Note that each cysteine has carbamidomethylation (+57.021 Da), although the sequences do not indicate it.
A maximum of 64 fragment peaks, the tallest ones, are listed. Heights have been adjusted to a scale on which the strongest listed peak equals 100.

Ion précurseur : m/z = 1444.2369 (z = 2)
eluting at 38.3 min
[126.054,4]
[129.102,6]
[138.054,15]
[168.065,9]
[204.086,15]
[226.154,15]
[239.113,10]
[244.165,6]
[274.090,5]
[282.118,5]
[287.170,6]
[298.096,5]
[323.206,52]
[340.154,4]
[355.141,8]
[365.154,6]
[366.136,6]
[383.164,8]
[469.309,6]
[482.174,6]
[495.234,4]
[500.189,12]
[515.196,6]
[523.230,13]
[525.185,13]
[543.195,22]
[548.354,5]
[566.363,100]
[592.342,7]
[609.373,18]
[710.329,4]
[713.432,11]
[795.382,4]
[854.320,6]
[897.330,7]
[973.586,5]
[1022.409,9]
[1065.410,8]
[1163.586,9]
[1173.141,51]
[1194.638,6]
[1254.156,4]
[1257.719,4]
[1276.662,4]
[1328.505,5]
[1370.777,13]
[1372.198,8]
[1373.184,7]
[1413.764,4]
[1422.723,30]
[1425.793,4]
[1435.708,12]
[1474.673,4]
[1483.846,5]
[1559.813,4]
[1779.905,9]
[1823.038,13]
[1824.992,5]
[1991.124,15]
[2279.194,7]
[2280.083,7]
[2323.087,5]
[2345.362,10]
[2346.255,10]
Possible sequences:
- (+43.01)-THTCPPCPAPELLGGPSVFLFPPKPK: fairly high
Modifications: carbamylation on the N-terminus | Elemental formula: C133H203N33O35S2 | Bonds covered: 13 of 25 | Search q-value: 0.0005
Fragment assignments:
mz,ion
129.102,y1-H2O
226.154,y2-H2O
239.113,int(HT)
244.165,y2
282.118,b2
323.206,int(PPK)
355.141,int(CPP)
365.154,b3-H2O
383.164,b3
469.309,y4
523.230,int(PPCPA)
525.185,b4-H2O
543.195,b4
566.363,y5
713.432,y6
897.330,b7
973.586,y8
1065.410,b9
1173.141,y22++
1370.777,y13
1372.198,y25++
1435.708,prec-NH3++
1483.846,y14
1823.038,y17
1991.124,y19

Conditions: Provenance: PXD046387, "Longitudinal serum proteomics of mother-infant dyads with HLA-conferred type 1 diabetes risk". Sample source (organism): Homo sapiens. Serum proteomes were profiled longitudinally in mother-infant dyads with HLA-conferred type 1 diabetes susceptibility, where infants were weaned to extensively hydrolyzed or regular infant formula. Maternal samples were taken in pregnancy, at delivery and postpartum, and infant samples from cord blood onward, to study feeding effects, dyad correlations and perinatal and age-related changes. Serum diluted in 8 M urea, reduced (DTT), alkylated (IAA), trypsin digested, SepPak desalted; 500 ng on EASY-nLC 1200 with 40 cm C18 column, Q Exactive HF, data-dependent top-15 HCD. Conditions of this sample: material: cord blood serum; clinical group: HLA-conferred type 1 diabetes risk; time: birth. The digesting enzyme was trypsin. The mass spectrometer used was Q Exactive HF, with HCD as the fragmentation method.